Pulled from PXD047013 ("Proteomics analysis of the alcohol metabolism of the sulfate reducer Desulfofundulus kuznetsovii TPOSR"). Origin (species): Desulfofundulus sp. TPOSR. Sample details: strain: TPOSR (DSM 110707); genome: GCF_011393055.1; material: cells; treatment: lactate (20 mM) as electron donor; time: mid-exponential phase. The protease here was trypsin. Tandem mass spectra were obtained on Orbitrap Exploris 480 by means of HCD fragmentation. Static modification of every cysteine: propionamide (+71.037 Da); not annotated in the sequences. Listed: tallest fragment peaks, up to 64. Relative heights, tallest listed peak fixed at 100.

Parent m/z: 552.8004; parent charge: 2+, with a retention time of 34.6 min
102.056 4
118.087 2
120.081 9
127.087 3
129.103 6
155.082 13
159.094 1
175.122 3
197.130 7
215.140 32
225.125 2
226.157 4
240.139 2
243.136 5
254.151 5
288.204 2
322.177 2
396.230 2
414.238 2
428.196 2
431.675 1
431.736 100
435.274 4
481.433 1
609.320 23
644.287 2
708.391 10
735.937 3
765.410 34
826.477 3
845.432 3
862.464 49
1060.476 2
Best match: ELPGVCFLR
Conf.: 99%
Could also be: none
PTMs: only the fixed ones; Elemental formula: C50H81N13O13S; Mass error: +5.9 ppm; Backbone bonds with an ion: 7 of 8; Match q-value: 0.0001; Protein match: Indolepyruvate ferredoxin oxidoreductase beta subunit (SAMN02745219_00226, A0A1M6API0); Location: 123-131
Ions assigned: 175.122 y1+ | 288.204 y2+ | 435.274 y3+ | 609.320 y4+ | 708.391 y5+ | 765.410 y6+ | 862.464 y7+ | 431.736 y7++ | 243.136 b2+ | 845.432 y7-NH3+ | 225.125 b2-H2O+ | 322.177 b3-H2O+ | 102.056 a1+ | 215.140 a2+ | 127.087 int PG-CO | 155.082 int PG | 254.151 int PGV | 428.196 int PGVC | 120.081 immonium F